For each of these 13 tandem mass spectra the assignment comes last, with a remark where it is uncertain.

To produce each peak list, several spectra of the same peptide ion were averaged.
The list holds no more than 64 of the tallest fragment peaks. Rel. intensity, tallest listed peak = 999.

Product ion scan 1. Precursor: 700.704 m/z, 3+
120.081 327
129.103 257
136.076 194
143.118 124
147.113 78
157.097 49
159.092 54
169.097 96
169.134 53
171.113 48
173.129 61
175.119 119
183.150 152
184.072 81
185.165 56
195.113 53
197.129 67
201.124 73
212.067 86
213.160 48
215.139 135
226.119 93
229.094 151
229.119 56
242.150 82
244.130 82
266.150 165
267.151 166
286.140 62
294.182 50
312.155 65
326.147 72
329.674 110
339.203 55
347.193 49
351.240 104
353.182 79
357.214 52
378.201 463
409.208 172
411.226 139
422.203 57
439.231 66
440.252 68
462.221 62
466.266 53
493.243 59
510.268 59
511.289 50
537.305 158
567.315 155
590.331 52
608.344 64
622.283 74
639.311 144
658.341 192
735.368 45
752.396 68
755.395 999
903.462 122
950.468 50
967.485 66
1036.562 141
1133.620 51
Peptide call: NNPIAELQSPPAIPPVDKAE, 0.99
Peak labels: 169.10 [int(PA)] | 169.13 [int(PV-CO)] | 195.11 [int(PP)] | 197.13 [int(PV)] | 212.07 [b2-NH3] | 229.09 [b2] | 242.15 [int(LQ)] | 244.13 [int(DK)] | 266.15 [int(PPA)] | 294.18 [int(PPV)] | 312.16 [int(PVD)] | 326.15 [b3] | 329.67 [y6++] | 347.19 [y3] | 353.18 [int(SPPA)] | 378.20 [y7++] | 409.21 [int(PPVD)] | 411.23 [int(PIAE)] | 422.20 [b4-NH3] | 439.23 [b4] | 440.25 [int(PVDK)] | 462.22 [y4] | 493.24 [b5-NH3] | 510.27 [b5] | 511.29 [int(PVDKA)] | 537.31 [int(PPVDK)] | 567.32 [y11++] | 608.34 [int(PPVDKA)] | 622.28 [b6-NH3] | 639.31 [b6] | 658.34 [y6] | 735.37 [b7-NH3] | 752.40 [b7] | 755.40 [y7] | 950.47 [b9-NH3] | 967.49 [b9] | 1036.56 [y10] | 1133.62 [y11]

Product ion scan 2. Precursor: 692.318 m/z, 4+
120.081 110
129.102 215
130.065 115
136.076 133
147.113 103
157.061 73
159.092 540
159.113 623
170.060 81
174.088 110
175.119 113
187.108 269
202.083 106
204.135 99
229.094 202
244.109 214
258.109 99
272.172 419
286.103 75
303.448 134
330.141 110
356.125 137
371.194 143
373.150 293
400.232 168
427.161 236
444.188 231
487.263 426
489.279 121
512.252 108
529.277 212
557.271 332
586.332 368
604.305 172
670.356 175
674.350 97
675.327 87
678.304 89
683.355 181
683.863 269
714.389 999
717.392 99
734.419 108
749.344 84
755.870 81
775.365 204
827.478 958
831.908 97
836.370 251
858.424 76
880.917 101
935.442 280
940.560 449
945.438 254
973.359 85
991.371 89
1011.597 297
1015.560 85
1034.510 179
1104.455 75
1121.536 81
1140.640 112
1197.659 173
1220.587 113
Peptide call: NSGSHFC(+57.02)GGSLINSQWVVSAAHC(+57.02)YK, 0.90
Peak labels: 120.08 [imm(F)] | 129.10 [y1-H2O] | 136.08 [imm(Y)] | 147.11 [y1] | 159.09 [imm(W)] | 174.09 [a2] | 202.08 [b2] | 330.14 [int(NSQ)] | 678.30 [y5] | 749.34 [y6] | 775.37 [y13++] | 831.91 [y14++] | 836.37 [y7] | 935.44 [y8] | 973.36 [b10-H2O] | 991.37 [b10] | 1034.51 [y9] | 1104.46 [b11] | 1220.59 [y10]

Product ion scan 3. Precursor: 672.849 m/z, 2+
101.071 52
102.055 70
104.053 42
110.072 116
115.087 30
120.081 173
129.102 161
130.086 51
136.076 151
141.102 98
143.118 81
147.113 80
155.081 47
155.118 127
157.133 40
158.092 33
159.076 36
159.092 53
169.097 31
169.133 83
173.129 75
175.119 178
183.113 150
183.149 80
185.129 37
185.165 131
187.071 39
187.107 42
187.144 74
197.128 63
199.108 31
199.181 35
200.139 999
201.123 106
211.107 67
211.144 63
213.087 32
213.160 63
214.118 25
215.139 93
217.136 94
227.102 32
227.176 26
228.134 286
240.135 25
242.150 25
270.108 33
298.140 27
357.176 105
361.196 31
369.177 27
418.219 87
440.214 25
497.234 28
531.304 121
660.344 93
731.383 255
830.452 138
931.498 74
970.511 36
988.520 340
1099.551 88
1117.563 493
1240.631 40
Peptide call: NIEGTVAEIGWR, 0.99
Peak labels: 102.06 [imm(E)] | 158.09 [y1-NH3] | 159.08 [int(GT)] | 159.09 [imm(W)] | 173.13 [int(TV-CO)] | 175.12 [y1] | 183.11 [int(TV-H2O)] | 187.07 [int(EG)] | 200.14 [a2] | 201.12 [int(TV)] | 211.11 [b2-NH3] | 228.13 [b2] | 357.18 [b3] | 361.20 [y2] | 418.22 [y3] | 497.23 [b5-H2O] | 531.30 [y4] | 660.34 [y5] | 731.38 [y6] | 830.45 [y7] | 931.50 [y8] | 970.51 [y9-H2O] | 988.52 [y9] | 1099.55 [y10-H2O] | 1117.56 [y10]

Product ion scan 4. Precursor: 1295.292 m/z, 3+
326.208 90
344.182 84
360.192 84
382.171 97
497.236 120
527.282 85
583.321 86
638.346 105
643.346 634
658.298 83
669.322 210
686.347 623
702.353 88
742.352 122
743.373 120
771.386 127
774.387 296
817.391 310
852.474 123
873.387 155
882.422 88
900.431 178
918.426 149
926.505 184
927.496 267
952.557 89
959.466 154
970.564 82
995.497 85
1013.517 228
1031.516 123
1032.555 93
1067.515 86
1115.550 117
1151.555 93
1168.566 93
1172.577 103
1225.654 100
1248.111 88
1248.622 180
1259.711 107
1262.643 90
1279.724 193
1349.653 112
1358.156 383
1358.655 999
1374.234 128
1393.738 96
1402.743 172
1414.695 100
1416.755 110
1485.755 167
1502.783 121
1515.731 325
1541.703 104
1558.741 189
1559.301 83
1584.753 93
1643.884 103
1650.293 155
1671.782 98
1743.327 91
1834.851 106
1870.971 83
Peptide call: NGAGVWGGEN(+0.98)LLPGMSPLAQVYSGHQFGVWAGQLGDGR, 0.75; else N(+0.98)GAGVWGGENLLPGMSPLAQVYSGHQFGVWAGQLGDGR, 0.10
Same sequence; the site is what is uncertain.
Peak labels (best match): 382.17 [b5-NH3] | 702.35 [y7] | 959.47 [y9] | 1115.55 [y11] | 1151.56 [b12-H2O] | 1262.64 [y12] | 1349.65 [y26-NH3++] | 1358.16 [y26++] | 1358.66 [y26++ isotope] | 1414.70 [y27++] | 1541.70 [b16] | 1584.75 [y15] | 1650.29 [y32++] | 1671.78 [y16] | 1743.33 [y33++] | 1834.85 [y17]

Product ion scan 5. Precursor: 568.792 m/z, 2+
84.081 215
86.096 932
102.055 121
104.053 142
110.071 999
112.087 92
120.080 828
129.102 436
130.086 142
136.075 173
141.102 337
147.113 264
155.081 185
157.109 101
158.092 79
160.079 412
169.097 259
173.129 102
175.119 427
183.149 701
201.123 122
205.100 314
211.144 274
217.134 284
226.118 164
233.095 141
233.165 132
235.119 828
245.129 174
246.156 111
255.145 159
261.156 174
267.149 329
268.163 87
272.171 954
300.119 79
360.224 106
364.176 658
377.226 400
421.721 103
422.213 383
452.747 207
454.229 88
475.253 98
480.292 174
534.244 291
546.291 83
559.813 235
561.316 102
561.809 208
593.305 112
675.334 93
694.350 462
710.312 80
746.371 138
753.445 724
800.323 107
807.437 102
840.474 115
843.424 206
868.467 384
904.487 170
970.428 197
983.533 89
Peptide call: MTPITGGFANK, 0.99
Peak labels: 84.08 [imm(K-NH3)] | 86.10 [imm(L/I)] | 104.05 [imm(M)] | 120.08 [imm(F)] | 129.10 [y1-H2O] | 130.09 [y1-NH3] | 147.11 [y1] | 205.10 [a2] | 233.10 [b2] | 261.16 [y2] | 452.75 [y9++] | 593.31 [y6] | 694.35 [y7] | 807.44 [y8] | 904.49 [y9]

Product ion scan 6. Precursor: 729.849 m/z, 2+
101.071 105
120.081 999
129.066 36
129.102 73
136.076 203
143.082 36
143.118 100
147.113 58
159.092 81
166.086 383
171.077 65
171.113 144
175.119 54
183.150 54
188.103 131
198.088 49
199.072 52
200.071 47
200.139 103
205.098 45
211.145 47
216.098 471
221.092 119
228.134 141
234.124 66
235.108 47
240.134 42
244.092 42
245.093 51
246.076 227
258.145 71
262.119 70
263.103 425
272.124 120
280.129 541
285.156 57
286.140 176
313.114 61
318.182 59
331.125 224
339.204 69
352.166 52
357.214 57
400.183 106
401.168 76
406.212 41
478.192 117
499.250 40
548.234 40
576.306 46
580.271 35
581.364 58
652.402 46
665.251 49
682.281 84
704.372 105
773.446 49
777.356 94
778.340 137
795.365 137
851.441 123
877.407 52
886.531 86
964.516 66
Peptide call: NTDFFGLVDGLNF, 0.99
Peak labels: 120.08 [imm(F)] | 143.12 [int(GL-CO)] | 166.09 [y1] | 171.11 [int(GL)] | 188.10 [a2] | 198.09 [b2-H2O] | 199.07 [b2-NH3] | 200.14 [int(LN-CO)] | 205.10 [int(FG)] | 216.10 [b2] | 228.13 [int(LN)] | 262.12 [y2-H2O] | 263.10 [y2-NH3] | 272.12 [int(VDG)] | 280.13 [y2] | 285.16 [int(GLN)] | 286.14 [int(DGL)] | 313.11 [b3-H2O] | 318.18 [int(FGL)] | 331.13 [b3] | 352.17 [int(FFG)] | 400.18 [int(DGLN)] | 478.19 [b4] | 548.23 [y5-NH3] | 665.25 [b6-NH3] | 682.28 [b6] | 777.36 [b7-H2O] | 778.34 [b7-NH3] | 795.37 [b7] | 877.41 [b8-NH3]

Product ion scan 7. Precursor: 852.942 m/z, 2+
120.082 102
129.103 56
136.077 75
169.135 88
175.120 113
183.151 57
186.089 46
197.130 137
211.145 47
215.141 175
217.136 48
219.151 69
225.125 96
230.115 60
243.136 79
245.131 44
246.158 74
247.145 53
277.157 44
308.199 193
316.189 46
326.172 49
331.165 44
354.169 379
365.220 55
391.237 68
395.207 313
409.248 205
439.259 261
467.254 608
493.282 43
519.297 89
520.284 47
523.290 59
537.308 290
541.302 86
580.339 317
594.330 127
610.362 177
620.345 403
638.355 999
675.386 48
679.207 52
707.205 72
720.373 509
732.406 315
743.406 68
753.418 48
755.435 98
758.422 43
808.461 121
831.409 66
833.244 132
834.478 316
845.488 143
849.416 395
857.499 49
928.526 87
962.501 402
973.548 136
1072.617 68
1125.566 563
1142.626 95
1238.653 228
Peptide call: MPVSSMVQIGTTQGLR, 0.90
Peak labels: 175.12 [y1] | 675.39 [y6] | 732.41 [y7] | 845.49 [y8] | 973.55 [y9] | 1072.62 [y10]

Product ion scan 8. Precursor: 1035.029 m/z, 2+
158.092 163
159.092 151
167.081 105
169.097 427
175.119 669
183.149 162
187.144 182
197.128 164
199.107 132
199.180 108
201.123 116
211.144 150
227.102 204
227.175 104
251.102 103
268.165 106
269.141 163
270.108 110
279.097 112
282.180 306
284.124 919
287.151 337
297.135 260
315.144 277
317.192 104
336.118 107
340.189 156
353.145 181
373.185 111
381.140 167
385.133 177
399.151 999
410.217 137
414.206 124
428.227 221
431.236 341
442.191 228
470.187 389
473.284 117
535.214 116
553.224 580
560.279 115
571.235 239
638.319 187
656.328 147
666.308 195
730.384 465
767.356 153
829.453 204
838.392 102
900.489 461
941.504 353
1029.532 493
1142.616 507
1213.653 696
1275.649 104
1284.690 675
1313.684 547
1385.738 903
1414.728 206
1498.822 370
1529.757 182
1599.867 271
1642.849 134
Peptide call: PADDATLTAAIEAVGLENAAR, 0.99
Peak labels: 158.09 [y1-NH3] | 169.10 [b2] | 175.12 [y1] | 284.12 [b3] | 317.19 [y3] | 381.14 [b4-H2O] | 399.15 [b4] | 414.21 [y4-NH3] | 431.24 [y4] | 442.19 [a5] | 470.19 [b5] | 553.22 [b6-H2O] | 560.28 [y5] | 571.24 [b6] | 666.31 [b7-H2O] | 730.38 [y7] | 767.36 [b8-H2O] | 829.45 [y8] | 838.39 [b9-H2O] | 900.49 [y9] | 1029.53 [y10] | 1142.62 [y11] | 1213.65 [y12] | 1284.69 [y13] | 1385.74 [y14] | 1498.82 [y15] | 1599.87 [y16]

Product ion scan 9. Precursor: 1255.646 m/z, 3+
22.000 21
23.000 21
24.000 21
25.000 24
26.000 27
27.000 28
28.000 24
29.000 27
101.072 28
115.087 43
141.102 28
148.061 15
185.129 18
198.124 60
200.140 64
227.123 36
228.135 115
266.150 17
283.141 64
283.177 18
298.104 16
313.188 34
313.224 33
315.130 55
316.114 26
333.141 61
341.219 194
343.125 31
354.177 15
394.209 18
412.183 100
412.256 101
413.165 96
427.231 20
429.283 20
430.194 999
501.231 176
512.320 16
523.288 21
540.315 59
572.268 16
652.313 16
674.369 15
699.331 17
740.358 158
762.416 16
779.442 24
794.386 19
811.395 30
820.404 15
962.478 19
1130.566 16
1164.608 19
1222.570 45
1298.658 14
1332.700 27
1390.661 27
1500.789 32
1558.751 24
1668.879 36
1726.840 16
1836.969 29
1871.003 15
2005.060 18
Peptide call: NLLAQPAAGTTEAKPAPAPAPAPAPAPAPQADAPAAAPQGE, 0.90
Peak labels: 101.07 [imm(Q)] | 148.06 [y1] | 185.13 [int(LA)] | 200.14 [a2] | 228.14 [b2] | 266.15 [int(PAP)] | 283.14 [int(PQG)] | 313.19 [int(LAQ)] | 313.22 [a3] | 315.13 [y3-H2O] | 316.11 [y3-NH3] | 333.14 [y3] | 341.22 [b3] | 354.18 [int(APQG)] | 394.21 [int(PAPQ)] | 412.18 [y4-H2O] | 412.26 [b4] | 413.17 [y4-NH3] | 430.19 [y4] | 501.23 [y5] | 512.32 [a5] | 523.29 [b5-NH3] | 540.32 [b5] | 572.27 [y6] | 740.36 [y8] | 762.42 [b8-NH3] | 779.44 [b8] | 811.40 [y9] | 1222.57 [y13] | 1390.66 [y15] | 1558.75 [y17] | 1726.84 [y19] | 1871.00 [b20]

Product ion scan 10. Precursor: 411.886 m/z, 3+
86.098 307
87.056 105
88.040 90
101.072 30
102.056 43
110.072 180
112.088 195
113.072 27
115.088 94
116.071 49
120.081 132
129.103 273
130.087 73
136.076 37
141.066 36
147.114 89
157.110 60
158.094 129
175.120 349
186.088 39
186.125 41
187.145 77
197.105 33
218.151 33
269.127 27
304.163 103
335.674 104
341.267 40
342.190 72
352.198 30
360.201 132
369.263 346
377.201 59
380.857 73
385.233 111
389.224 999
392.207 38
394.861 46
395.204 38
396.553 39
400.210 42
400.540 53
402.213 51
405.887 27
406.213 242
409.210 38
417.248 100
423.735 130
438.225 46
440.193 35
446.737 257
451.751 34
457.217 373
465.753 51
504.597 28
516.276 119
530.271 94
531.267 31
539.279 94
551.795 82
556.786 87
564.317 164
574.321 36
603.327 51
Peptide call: NARN(+0.98)GRFIER, 0.99
Peak labels: 86.10 [imm(L/I)] | 87.06 [a1] | 102.06 [imm(E)] | 112.09 [imm(R-NH3)] | 120.08 [imm(F)] | 157.11 [y1-H2O] | 158.09 [a2] | 175.12 [y1] | 186.09 [b2] | 304.16 [y2] | 335.67 [b6++] | 342.19 [b3] | 352.20 [y5-NH3++] | 389.22 [y6++] | 405.89 [prec-H2O+++] | 406.21 [prec-NH3+++] | 409.21 [b7++] | 417.25 [y3] | 438.23 [y7-NH3++] | 440.19 [b4-NH3] | 446.74 [y7++] | 457.22 [b4] | 465.75 [b8++] | 516.28 [y8-NH3++] | 530.27 [b9++] | 551.80 [y9-NH3++] | 564.32 [y4]

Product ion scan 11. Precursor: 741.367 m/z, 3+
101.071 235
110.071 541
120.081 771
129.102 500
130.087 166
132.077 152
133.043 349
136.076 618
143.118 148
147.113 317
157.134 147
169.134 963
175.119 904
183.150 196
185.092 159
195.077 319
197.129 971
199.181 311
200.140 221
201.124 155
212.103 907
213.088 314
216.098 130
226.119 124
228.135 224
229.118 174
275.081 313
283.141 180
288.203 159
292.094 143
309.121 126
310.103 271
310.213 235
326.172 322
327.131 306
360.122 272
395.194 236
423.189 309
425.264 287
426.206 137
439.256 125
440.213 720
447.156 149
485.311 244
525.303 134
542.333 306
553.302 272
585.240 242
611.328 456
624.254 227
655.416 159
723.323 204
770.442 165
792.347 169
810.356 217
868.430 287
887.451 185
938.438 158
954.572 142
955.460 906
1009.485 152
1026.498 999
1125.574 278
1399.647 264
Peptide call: N(+0.98)PDLIIGVGGC(+57.02)VASQEGEHIR, 0.99
Peak labels: 101.07 [imm(Q)] | 110.07 [imm(H)] | 133.04 [imm(C(cam))] | 175.12 [y1] | 185.09 [a2] | 195.08 [b2-H2O] | 213.09 [b2] | 275.08 [int(GGC(+57.02))] | 288.20 [y2] | 310.10 [b3-H2O] | 326.17 [int(PDL)] | 423.19 [b4-H2O] | 425.26 [y3] | 426.21 [y7-NH3++] | 439.26 [int(PDLI)] | 611.33 [y5] | 868.43 [y7] | 938.44 [y8-NH3] | 955.46 [y8] | 1009.49 [y9-NH3] | 1026.50 [y9] | 1125.57 [y10] | 1399.65 [y13]
Looks chimeric with: HYDHAVSPM(+15.99)DVALDIGPGLAK/3 at m/z 741.37, with 147.11 [y1] | 485.31 [y5] | 542.33 [y6] | 624.25 [b5] | 655.42 [y7] | 723.32 [b6] | 770.44 [y8] | 810.36 [b7] | 954.57 [y10]

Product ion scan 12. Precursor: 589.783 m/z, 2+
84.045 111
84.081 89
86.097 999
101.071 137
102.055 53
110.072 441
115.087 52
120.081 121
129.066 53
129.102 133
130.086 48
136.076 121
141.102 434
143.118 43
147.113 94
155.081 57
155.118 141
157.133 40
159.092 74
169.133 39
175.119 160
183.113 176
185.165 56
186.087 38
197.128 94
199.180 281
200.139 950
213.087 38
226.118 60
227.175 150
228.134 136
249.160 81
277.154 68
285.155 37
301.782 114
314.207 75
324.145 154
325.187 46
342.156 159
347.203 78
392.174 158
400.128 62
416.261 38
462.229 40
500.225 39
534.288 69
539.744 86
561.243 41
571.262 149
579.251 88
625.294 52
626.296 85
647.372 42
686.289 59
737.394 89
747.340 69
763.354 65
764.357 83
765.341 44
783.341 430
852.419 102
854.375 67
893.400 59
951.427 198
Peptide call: NLPAPDAGTHW, 0.99
Peak labels: 86.10 [imm(L/I)] | 101.07 [int(AG-CO)] | 110.07 [imm(H)] | 129.07 [int(AG)] | 159.09 [imm(W)] | 200.14 [a2] | 213.09 [int(PD)] | 228.13 [b2] | 324.15 [y2-H2O] | 325.19 [b3] | 342.16 [y2] | 392.17 [y7++] | 500.23 [y4] | 571.26 [y5] | 579.25 [int(PDAGTH)] | 686.29 [y6] | 783.34 [y7] | 854.38 [y8] | 951.43 [y9]

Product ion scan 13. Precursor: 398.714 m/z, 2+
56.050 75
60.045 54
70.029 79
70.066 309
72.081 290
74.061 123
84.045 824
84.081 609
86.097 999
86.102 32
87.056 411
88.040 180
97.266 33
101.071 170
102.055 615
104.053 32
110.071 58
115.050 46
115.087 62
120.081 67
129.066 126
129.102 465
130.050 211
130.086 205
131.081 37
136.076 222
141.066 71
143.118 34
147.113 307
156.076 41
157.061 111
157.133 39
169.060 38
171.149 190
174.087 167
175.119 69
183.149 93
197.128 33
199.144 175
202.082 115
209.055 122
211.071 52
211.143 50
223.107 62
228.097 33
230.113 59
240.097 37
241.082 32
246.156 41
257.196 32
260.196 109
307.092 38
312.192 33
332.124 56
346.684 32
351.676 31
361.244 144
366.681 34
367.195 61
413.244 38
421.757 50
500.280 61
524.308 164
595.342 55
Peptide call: NSAYTLK, 0.99
Peak labels: 60.05 [imm(S)] | 74.06 [imm(T)] | 84.08 [imm(K-NH3)] | 86.10 [imm(L/I)] | 87.06 [a1] | 129.10 [y1-H2O] | 130.09 [y1-NH3] | 136.08 [imm(Y)] | 147.11 [y1] | 174.09 [a2] | 202.08 [b2] | 260.20 [y2] | 361.24 [y3] | 524.31 [y4] | 595.34 [y5]

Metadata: Organism of origin: Escherichia coli. The fragments were produced by HCD.